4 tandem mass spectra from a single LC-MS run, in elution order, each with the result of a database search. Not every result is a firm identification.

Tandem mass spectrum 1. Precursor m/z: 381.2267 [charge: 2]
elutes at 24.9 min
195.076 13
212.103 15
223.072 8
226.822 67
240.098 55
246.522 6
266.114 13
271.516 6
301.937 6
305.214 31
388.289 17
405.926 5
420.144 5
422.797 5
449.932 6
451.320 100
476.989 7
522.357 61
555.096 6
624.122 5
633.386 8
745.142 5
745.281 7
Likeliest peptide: no confident match
Measured neutral mass: 760.439 Da

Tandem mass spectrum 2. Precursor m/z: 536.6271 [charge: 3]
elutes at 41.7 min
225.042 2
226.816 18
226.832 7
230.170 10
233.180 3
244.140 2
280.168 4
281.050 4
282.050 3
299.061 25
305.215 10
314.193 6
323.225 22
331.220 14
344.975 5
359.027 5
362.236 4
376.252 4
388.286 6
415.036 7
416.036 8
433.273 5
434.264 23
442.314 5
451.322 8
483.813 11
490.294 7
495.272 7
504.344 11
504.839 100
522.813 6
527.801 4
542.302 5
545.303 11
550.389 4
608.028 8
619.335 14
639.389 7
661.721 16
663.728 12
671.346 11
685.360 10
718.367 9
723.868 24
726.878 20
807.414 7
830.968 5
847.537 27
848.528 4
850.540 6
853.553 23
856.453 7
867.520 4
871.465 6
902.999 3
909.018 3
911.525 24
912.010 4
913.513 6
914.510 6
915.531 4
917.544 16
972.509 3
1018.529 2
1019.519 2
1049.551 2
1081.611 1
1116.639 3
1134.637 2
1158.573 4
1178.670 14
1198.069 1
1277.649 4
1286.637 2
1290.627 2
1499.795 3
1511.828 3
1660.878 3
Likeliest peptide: (tmtpro)-GAGETSIELDRR
Est. probability: 0.90
Alternative assignments: none
Error: -0.3 ppm | Protein match: GTPase HflX (hflX, Q6MIB6) | Measured neutral mass: 1606.859 Da | Stretches of unproven order: T5-S6, I7-E8, L9-D10
Matched peaks:
619.34 b4
331.22 y2
671.35 y5-NH3
305.22 tag ion
490.29 b3
807.41 b6
495.27 y8++
871.47 y7-NH3
314.19 y2-NH3
433.27 b2
542.30 y4-NH3
1277.65 b10
362.24 b1
1158.57 y10-NH3
280.17 y4++
972.51 y8-NH3
1049.55 b8

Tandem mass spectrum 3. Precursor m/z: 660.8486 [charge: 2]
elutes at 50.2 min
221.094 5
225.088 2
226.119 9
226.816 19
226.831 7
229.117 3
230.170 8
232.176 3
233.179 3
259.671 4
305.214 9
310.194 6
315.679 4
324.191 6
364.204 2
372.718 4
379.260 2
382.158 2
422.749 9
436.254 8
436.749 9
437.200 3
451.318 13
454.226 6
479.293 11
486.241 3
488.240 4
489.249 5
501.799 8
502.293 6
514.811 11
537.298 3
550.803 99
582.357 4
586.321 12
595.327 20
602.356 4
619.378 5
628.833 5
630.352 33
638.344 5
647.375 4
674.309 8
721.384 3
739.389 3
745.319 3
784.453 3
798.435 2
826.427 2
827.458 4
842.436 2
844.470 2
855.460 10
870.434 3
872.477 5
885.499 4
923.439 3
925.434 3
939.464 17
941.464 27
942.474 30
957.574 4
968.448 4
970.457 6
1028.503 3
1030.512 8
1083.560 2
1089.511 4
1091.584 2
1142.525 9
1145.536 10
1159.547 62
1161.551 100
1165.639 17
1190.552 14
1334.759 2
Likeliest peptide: none found
Measured neutral mass: 1319.683 Da

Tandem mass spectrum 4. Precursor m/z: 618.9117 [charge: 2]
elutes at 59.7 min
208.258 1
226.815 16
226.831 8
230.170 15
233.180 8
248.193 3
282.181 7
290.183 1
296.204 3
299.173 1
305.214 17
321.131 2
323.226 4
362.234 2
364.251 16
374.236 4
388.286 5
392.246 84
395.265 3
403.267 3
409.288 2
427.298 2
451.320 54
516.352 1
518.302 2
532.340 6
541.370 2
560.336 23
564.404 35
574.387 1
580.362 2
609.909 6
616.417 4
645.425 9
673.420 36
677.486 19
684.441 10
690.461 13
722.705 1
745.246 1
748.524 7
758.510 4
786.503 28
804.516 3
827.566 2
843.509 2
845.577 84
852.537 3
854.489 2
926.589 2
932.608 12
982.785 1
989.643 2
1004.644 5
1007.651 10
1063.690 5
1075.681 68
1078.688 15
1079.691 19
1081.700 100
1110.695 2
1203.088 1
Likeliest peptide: none found
Measured neutral mass: 1235.809 Da

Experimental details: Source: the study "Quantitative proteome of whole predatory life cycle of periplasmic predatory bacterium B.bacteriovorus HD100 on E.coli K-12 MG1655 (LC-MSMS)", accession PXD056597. The sample was obtained from Bdellovibrio bacteriovorus HD100. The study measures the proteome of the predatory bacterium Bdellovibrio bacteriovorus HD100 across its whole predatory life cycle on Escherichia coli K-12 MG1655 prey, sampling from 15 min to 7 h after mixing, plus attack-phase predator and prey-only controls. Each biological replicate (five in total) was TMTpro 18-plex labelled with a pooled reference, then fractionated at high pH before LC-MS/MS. Sample conditions: strain: HD100 and K-12 MG1655; material: cell pellet; genotype: wild type; medium: Ca/HEPES buffer. Enzymatic digestion was performed using trypsin. Which instrument? Orbitrap Fusion Lumos.